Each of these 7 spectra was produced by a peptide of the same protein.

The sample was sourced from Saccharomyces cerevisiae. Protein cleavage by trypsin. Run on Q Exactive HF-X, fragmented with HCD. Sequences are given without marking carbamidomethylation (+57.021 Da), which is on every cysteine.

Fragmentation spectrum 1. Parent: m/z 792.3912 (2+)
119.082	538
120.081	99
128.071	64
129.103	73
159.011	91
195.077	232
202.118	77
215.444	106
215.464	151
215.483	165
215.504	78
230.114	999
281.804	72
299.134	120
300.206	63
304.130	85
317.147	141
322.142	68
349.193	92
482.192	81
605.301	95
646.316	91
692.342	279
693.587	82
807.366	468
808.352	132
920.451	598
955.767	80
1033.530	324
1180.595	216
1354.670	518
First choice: TQSSFLLDSQQMAK - 0.99
Peak identities: 120.081 is imm(F); 129.103 is y1-H2O; 202.118 is a2; 230.114 is b2; 299.134 is b3-H2O; 304.130 is internal SSF-H2O; 317.147 is b3; 322.142 is internal SSF; 349.193 is y3; 605.301 is y5; 646.316 is b6-H2O; 692.342 is y6; 807.366 is y7; 920.451 is y8; 1033.530 is y9; 1180.595 is y10; 1354.670 is y12

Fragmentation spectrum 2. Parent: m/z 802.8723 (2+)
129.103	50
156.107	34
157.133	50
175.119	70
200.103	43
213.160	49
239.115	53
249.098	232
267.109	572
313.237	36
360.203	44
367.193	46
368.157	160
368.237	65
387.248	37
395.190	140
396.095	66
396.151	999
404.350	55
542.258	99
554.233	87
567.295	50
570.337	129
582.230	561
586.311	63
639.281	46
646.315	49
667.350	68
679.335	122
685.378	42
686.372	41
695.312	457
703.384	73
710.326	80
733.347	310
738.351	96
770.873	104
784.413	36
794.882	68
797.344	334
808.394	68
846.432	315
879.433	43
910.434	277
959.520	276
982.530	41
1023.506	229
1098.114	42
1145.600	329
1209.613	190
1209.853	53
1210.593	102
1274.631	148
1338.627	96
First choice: [+42.0106]-SHEWLISASETM[+15.9949]R - 0.99
Peak identities: 175.119 is y1; 239.115 is a2; 249.098 is b2-H2O; 267.109 is b2; 368.157 is a3; 396.151 is b3; 554.233 is a4; 582.230 is b4; 639.281 is y5; 646.315 is y6-CH4SO; 695.312 is b5; 710.326 is y6; 733.347 is y7-CH4SO; 738.351 is y12++; 770.873 is p-CH4SO++; 797.344 is y7; 808.394 is b6; 846.432 is y8-CH4SO; 910.434 is y8; 959.520 is y9-CH4SO; 1023.506 is y9; 1145.600 is y10-CH4SO; 1209.613 is y10; 1274.631 is y11-CH4SO; 1338.627 is y11

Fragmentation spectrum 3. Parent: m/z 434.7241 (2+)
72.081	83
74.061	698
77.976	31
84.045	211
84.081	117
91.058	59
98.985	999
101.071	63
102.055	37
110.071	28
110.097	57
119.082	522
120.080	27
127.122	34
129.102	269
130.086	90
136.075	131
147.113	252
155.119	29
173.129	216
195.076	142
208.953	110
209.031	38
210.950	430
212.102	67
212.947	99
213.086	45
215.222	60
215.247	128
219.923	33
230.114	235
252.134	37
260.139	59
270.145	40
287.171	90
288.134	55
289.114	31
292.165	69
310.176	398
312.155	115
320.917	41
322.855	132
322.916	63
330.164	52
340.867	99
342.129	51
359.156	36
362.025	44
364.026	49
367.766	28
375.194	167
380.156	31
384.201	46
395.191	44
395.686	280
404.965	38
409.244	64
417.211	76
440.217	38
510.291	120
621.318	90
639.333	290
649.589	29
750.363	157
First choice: TQETVYK - 0.99
Peak identities: 72.081 is imm(V); 74.061 is a1; 84.045 is imm(E-H2O); 84.081 is imm(K-NH3); 101.071 is imm(Q); 102.055 is imm(E); 129.102 is y1-H2O; 130.086 is y1-NH3; 136.075 is imm(Y); 147.113 is y1; 212.102 is b2-H2O; 213.086 is b2-NH3; 230.114 is b2; 292.165 is y2-H2O; 310.176 is y2; 312.155 is internal ETV-H2O; 330.164 is internal ETV; 342.129 is b3-NH3; 359.156 is b3; 375.194 is y6-H2O++; 384.201 is y6++; 409.244 is y3; 510.291 is y4; 621.318 is y5-H2O; 639.333 is y5; 750.363 is y6-NH3

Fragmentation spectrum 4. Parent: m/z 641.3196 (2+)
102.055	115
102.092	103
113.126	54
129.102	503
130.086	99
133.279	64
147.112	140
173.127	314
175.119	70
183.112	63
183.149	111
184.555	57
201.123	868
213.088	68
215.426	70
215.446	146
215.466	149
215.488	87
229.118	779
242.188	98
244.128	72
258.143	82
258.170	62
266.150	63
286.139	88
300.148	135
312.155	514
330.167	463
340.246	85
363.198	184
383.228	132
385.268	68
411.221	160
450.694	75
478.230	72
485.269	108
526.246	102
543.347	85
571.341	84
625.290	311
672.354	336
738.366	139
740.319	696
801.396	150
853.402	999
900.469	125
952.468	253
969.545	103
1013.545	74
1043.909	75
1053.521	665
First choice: VETVIDFDTSR - 0.99
Peak identities: 102.055 is imm(E); 175.119 is y1; 201.123 is a2; 229.118 is b2; 312.155 is b3-H2O; 330.167 is b3; 363.198 is y3; 411.221 is b4-H2O; 478.230 is y4; 625.290 is y5; 740.319 is y6; 853.402 is y7; 952.468 is y8; 1053.521 is y9

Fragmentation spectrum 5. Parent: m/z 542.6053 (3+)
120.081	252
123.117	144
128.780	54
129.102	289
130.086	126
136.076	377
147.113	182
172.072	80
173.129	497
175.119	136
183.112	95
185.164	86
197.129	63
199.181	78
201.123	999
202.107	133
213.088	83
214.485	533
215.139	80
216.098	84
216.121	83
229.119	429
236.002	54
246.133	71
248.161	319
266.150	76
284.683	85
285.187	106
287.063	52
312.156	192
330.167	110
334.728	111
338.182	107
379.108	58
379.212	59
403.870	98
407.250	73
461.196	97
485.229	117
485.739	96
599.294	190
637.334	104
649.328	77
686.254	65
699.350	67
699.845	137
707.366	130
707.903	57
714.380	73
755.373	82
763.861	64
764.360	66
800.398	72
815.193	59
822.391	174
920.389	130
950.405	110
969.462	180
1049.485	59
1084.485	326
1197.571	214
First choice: VETVIDFDTSRDTK - 0.99
Peak identities: 120.081 is imm(F); 129.102 is y1-H2O; 130.086 is y1-NH3; 147.113 is y1; 201.123 is a2; 229.119 is b2; 248.161 is y2; 312.156 is b3-H2O; 330.167 is b3; 485.229 is y8++; 599.294 is y10++; 699.350 is y12++; 707.366 is y6; 763.861 is y13++; 764.360 is y13++ M+1; 822.391 is y7; 969.462 is y8; 1084.485 is y9; 1197.571 is y10

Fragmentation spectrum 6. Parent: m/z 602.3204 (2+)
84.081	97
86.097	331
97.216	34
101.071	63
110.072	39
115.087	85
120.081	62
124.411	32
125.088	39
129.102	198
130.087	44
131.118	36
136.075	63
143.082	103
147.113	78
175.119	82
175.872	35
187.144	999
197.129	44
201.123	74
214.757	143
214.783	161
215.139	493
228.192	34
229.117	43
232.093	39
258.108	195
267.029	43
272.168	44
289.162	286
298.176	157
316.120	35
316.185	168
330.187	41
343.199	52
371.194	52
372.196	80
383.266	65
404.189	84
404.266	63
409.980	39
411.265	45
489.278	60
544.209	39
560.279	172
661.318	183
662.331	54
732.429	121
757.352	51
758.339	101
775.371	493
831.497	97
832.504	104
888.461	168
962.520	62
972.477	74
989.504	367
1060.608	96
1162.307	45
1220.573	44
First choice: TLTINTGVDNR - 0.99
Peak identities: 86.097 is imm(L/I); 175.119 is y1; 187.144 is a2; 197.129 is b2-H2O; 215.139 is b2; 289.162 is y2; 298.176 is b3-H2O; 316.185 is b3; 404.189 is y3; 560.279 is y5; 757.352 is y7-H2O; 758.339 is y7-NH3; 775.371 is y7; 888.461 is y8; 972.477 is y9-NH3; 989.504 is y9

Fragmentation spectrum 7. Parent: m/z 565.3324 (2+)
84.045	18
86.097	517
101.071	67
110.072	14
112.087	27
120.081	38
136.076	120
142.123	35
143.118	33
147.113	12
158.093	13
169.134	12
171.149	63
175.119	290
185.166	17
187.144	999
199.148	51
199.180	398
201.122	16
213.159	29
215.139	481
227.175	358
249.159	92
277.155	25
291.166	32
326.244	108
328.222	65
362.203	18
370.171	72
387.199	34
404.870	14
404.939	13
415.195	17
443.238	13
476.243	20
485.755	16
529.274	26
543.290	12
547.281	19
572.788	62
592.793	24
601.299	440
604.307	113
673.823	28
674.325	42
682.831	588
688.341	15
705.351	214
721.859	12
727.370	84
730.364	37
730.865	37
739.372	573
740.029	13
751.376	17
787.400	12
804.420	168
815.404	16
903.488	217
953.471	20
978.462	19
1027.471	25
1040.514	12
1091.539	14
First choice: IIVVTGANASGK - 0.99
Peak identities: 86.097 is imm(L/I); 147.113 is y1; 199.180 is a2; 227.175 is b2; 291.166 is y3; 326.244 is b3; 362.203 is y4; 443.238 is y10-H2O++; 476.243 is y5; 529.274 is y6-H2O; 547.281 is y6; 604.307 is y7; 705.351 is y8; 787.400 is y9-NH3; 804.420 is y9; 903.488 is y10

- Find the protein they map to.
  MutS protein homolog 5 (MSH5, Q12175).

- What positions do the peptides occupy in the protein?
  SHEWLISASETMR (2-14), VETVIDFDTSR (407-417), VETVIDFDTSRDTK (407-420), TLTINTGVDNR (421-431), IIVVTGANASGK (638-649), TQETVYK (688-694), TQSSFLLDSQQMAK (695-708).

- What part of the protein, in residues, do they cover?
  The covered part amounts to 71 of 901 residues (8%).